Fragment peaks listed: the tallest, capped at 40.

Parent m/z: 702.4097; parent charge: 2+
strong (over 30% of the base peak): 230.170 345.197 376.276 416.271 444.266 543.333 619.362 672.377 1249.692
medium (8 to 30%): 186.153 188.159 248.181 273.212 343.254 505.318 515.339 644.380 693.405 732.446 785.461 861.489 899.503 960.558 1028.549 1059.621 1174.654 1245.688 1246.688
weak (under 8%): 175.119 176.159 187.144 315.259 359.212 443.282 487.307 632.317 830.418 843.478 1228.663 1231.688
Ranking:
1. (tmt)-DVVEINEK(tmt) | very strong
Monoisotopic mass: 1402.8073 Da
Error: -1.8 ppm
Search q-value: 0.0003
Taxon: Homo sapiens
Precursor neutral mass: 1402.805 Da
Interpreted peaks: 376.276 -> y1 +K(tmt) | 505.318 -> y2 +E | 619.362 -> y3 +N | 732.446 -> y4 +I | 861.489 -> y5 +E | 960.558 -> y6 +V | 1059.621 -> y7 +V | 345.197 -> b1 +(tmt)-D | 444.266 -> b2 +V | 543.333 -> b3 +V | 672.377 -> b4 +E | 785.461 -> b5 +I | 899.503 -> b6 +N | 1028.549 -> b7 +E | 487.307 -> y2-H2O | 843.478 -> y5-H2O | 416.271 -> a2 | 515.339 -> a3 | 644.380 -> a4 | 693.405 -> prec-H2O++ | 230.170 -> tag ion

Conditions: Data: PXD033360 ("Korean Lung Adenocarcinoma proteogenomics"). Source organism: Homo sapiens. Experimental condition: material: lung tissue; clinical group: never-smoker lung adenocarcinoma without EGFR or ALK alteration; extract: tryptic peptides, high-pH reversed-phase fraction, global proteome; fraction: 22. Proteins were proteolysed with trypsin. Data were collected with HCD fragmentation on Q Exactive.